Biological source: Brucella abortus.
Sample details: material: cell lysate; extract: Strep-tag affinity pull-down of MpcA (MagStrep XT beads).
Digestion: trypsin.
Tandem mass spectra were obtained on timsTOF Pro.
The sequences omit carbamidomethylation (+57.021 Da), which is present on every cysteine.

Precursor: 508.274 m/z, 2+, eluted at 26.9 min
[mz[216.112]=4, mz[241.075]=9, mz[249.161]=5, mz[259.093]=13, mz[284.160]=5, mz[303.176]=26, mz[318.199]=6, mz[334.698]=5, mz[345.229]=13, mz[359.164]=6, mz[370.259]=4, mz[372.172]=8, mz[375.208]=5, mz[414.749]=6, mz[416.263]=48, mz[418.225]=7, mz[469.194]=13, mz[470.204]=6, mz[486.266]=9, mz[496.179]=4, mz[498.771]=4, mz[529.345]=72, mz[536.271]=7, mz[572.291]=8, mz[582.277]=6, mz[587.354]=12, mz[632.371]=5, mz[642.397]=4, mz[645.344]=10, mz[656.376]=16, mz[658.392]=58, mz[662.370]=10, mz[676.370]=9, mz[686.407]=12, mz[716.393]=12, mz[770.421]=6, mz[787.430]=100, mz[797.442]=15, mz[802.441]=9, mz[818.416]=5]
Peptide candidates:
1. EVEELIGRA (0.99)
Modifications: none | Formula: C43H74N12O16 | Calculated monoisotopic mass: 1014.5346 Da | Intensity explained: 58% | Bonds covered: 5 of 8 | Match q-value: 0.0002 | Protein: Ribokinase (rbsK, Q57A76) | Protein positions: 305-313 | Organism: Brucella abortus | Order taken from the database: E1-V2, G7-A9
Fragment ions: internal-EE = 259.093, y3 = 303.176, y4 = 416.263, b4-H2O = 469.194, y5 = 529.345, b5-H2O = 582.277, y6 = 658.392, y7 = 787.430